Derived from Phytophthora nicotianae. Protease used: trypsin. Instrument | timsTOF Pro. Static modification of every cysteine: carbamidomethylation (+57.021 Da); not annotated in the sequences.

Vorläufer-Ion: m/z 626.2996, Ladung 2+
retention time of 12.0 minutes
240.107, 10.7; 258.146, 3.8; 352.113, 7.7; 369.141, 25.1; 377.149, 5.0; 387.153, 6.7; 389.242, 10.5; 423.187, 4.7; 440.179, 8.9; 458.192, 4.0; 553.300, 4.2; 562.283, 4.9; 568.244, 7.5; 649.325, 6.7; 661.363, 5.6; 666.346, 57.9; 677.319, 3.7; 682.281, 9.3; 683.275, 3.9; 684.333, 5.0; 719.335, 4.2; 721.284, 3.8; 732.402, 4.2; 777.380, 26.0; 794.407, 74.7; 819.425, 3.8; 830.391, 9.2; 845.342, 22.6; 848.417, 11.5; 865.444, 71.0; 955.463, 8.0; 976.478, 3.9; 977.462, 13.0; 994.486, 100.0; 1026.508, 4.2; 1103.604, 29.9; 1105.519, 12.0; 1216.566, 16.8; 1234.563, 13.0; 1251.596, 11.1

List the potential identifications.
1. EQEAQNYLEK (near certain)

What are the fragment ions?
mz,ion
389.242,y(3)
666.346,y(5)
794.407,y(6)
865.444,y(7)
994.486,y(8)
387.153,b(3)
458.192,b(4)
258.146,y(2)-H2O
649.325,y(5)-NH3
777.380,y(6)-NH3
848.417,y(7)-NH3
976.478,y(8)-H2O
977.462,y(8)-NH3
1105.519,y(9)-NH3
369.141,b(3)-H2O
440.179,b(4)-H2O
568.244,b(5)-H2O
682.281,b(6)-H2O
845.342,b(7)-H2O
1251.596,prec

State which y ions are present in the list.
y3, y5, y6, y7 and y8.

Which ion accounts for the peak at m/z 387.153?
Assignment for m/z 387.153: b(3), i.e. the first 3 residues (EQE), charge 1+.